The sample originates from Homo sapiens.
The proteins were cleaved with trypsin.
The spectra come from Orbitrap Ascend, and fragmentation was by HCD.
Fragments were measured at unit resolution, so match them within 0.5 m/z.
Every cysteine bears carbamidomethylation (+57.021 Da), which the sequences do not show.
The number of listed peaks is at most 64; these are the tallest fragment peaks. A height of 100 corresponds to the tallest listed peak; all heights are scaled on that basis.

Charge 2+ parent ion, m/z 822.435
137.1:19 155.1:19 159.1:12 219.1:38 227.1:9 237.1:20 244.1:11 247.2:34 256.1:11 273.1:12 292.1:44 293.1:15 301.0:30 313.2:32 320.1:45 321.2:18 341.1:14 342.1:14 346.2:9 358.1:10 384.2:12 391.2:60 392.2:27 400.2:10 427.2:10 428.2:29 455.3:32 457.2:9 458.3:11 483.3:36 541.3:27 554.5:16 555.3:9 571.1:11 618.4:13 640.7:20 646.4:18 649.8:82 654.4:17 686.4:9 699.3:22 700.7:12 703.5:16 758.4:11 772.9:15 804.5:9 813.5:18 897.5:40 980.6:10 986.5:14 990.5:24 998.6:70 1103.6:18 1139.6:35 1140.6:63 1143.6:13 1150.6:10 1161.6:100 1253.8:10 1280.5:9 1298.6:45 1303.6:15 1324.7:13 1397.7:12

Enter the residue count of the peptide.
Its length is 14 residues.

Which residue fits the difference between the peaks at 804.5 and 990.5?
The separation is 186.0, consistent with tryptophan (W) at residue mass 186.1.

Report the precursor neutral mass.
1642.855 Da, i.e. (m/z − 1.00728) × 2.

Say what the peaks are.
155.1 → y1
256.1 → y2
313.2 → y3
428.2 → y4
541.3 → y5
654.4 → y6
897.5 → y8
998.6 → y9
1161.6 → y10
1298.6 → y11
649.8 → y11^2
1397.7 → y12
699.3 → y12^2
772.9 → y13^2
247.2 → b2
346.2 → b3
483.3 → b4
646.4 → b5
804.5 → b7
990.5 → b8
1103.6 → b9
137.1 → y1-H2O
219.1 → a2
455.3 → a4
618.4 → a5
813.5 → parent-H2O^2
159.1 → imm(W)

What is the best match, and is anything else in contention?
VFVHYTGWLLDGTK(+8) (prob. 0.99)

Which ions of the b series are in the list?
b2, b3, b4, b5, b7, b8 and b9.